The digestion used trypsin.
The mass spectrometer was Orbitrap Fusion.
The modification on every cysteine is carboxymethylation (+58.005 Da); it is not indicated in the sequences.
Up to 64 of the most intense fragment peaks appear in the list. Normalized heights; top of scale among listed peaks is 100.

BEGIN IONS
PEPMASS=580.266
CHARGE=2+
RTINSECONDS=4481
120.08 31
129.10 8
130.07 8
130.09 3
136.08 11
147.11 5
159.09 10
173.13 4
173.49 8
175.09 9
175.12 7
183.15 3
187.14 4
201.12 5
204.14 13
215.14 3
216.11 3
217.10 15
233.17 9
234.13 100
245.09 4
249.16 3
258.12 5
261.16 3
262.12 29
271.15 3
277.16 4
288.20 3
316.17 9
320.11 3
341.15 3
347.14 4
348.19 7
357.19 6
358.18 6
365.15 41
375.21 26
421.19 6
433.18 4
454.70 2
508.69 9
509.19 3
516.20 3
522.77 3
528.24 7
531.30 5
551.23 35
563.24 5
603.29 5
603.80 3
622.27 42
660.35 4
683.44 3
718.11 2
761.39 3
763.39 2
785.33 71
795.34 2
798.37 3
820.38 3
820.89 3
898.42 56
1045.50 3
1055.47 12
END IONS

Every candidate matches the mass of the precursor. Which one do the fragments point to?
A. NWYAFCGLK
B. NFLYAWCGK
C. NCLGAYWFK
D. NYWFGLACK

B, peptide NFLYAWCGK.

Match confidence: 99%
Peak annotations:
234.13  a2
785.33  y6
898.42  y7
622.27  y5
365.15  y3
551.23  y4
120.08  Imm-F
262.12  b2
375.21  b3
204.14  y2
136.08  Imm-Y
159.09  Imm-W
233.17  int. FL-CO
129.10  y1-H2O
348.19  int. LYA
357.19  b3-H2O
358.18  b3-NH3
421.19  int. YAW
147.11  y1
258.12  int. AW
347.14  y3-H2O
277.16  int. LY
245.09  b2-NH3
1045.50  y8
130.09  y1-NH3
249.16  int. LY-CO
261.16  int. FL